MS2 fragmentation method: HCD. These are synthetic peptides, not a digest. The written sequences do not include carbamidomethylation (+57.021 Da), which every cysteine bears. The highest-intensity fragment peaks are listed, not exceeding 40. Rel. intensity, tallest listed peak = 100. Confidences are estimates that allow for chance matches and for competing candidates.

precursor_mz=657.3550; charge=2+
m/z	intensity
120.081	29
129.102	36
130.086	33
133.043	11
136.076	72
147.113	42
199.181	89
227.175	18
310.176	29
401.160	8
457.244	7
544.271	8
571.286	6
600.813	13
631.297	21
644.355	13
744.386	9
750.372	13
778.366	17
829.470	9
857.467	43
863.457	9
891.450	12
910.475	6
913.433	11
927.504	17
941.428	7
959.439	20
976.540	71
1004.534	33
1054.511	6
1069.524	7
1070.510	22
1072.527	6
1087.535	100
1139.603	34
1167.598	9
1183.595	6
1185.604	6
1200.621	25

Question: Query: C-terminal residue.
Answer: That is lysine (K).

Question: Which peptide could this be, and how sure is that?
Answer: IICTRVNFYK
Certainty: 0.99

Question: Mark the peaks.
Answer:
  1087.535 y8
  199.181 a2
  136.076 Y immonium
  976.540 a8
  857.467 b7
  147.113 y1
  129.102 y1-18
  1139.603 a9
  130.086 y1-17
  1004.534 b8
  310.176 y2
  120.081 F immonium
  1200.621 y9
  1070.510 y8-17
  227.175 b2
  927.504 y7
  600.813 y9^2
  644.355 b5
  133.043 C(cam) immonium
  1167.598 b9
  829.470 a7
  544.271 y8^2
  457.244 y3
  1069.524 y8-18
  1183.595 y9-17
  571.286 y4
  910.475 y7-17

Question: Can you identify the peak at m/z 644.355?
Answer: m/z 644.355 is b5: the first 5 residues (IICTR), charge 1+.

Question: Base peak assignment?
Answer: Ion y8 is the peak at m/z 1087.535: the last 8 residues (CTRVNFYK), charge 1+.

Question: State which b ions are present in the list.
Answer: b2, b5, b7, b8 and b9.